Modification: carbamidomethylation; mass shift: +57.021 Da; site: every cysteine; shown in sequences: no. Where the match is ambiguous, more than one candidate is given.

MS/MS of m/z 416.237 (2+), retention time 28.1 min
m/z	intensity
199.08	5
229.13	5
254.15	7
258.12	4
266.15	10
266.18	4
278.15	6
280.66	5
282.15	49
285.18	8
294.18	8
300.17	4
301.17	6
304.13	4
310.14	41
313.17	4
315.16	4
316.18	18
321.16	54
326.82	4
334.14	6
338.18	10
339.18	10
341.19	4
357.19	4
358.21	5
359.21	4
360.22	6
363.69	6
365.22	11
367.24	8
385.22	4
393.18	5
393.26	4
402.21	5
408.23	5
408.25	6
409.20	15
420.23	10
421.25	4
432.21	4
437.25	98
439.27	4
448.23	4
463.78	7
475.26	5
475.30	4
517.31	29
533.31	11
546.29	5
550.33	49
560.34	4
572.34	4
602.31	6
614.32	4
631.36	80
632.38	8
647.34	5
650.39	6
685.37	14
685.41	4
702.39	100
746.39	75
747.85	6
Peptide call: LD[-18.0106]AIVYR
Confidence: 0.70
Measured neutral mass: 830.459 Da
Explained peaks: a3 = 254.15; b3 = 282.15; y2-NH3 = 321.16; y2 = 338.18; y3-NH3 = 420.23; y3 = 437.25; y4-NH3 = 533.31; y4 = 550.33

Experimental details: The sample was prepared from Caulobacter vibrioides NA1000. Conditions of this sample: strain: NA1000; material: whole cells. enzyme=trypsin. Source instrument: timsTOF Pro.